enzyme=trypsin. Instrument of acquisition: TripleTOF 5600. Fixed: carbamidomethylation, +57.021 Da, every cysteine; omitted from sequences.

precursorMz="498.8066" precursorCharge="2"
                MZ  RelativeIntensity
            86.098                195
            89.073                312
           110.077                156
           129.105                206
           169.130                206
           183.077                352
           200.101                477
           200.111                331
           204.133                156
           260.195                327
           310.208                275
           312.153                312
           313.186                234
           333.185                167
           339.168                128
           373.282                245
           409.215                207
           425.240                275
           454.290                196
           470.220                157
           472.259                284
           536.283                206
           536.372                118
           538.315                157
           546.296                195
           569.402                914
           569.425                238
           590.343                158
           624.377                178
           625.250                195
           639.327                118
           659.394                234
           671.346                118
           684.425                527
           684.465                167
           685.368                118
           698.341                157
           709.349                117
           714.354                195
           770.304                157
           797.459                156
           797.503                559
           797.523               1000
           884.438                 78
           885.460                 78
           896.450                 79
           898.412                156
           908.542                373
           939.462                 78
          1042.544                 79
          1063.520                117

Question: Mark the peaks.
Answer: 86.098 (immonium L/I) | 183.077 (b2-NH3) | 200.101 (b2) | 260.195 (y2) | 312.153 (internal DPV) | 313.186 (b3) | 373.282 (y3) | 425.240 (internal IDPV) | 454.290 (y8-H2O++) | 569.402 (y5) | 684.425 (y6) | 797.523 (y7) | 908.542 (y8-NH3)

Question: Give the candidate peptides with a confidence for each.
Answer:
  AQIDPVLLK [99%]